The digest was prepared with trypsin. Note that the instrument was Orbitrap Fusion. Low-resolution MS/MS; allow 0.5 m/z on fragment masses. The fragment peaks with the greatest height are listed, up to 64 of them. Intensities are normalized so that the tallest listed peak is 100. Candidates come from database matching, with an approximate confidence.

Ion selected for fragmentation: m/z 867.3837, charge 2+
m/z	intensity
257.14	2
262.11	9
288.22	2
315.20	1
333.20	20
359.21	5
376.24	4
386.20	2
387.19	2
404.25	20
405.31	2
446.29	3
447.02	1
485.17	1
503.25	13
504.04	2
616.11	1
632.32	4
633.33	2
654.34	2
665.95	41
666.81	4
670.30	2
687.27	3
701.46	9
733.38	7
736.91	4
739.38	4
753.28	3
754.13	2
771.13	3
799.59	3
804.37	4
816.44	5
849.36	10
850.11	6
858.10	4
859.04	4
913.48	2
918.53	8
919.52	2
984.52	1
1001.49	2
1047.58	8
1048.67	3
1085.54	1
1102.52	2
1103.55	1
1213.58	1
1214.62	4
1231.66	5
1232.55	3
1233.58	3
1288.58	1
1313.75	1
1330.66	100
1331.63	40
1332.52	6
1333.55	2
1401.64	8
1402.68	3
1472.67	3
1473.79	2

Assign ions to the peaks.
446.29 (y4), 503.25 (y5 +G), 632.32 (y6 +E), 733.38 (y7 +T), 804.37 (y8 +A), 918.53 (y9 +N), 1047.58 (y10 +E), 1233.58 (y11 +E[+57.0215]), 1330.66 (y12 +P), 665.95 (y12²⁺), 1401.64 (y13 +A), 701.46 (y13²⁺), 736.91 (y14²⁺ +A), 333.20 (b3 +FNA), 404.25 (b4 +A), 687.27 (b6 +PE[+57.0215]), 816.44 (b7 +E), 1001.49 (b9 +NA), 1102.52 (b10 +T), 1231.66 (b11 +E), 1288.58 (b12 +G), 315.20 (b3-H2O), 386.20 (b4-H2O), 387.19 (b4-NH3), 670.30 (b6-NH3), 1085.54 (b10-NH3), 1213.58 (b11-H2O), 1214.62 (b11-NH3), 376.24 (a4), 262.11 (b2 or y2), 405.31 (b4 13C), 633.33 (y6 13C), 919.52 (y9 13C), 1048.67 (y10 13C), 1103.55 (b10 13C), 1232.55 (b11 13C), 1331.63 (y12 13C), 1402.68 (y13 13C)

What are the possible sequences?
#1 FNAAPE[+57.0215]ENATEGPSDK | 90%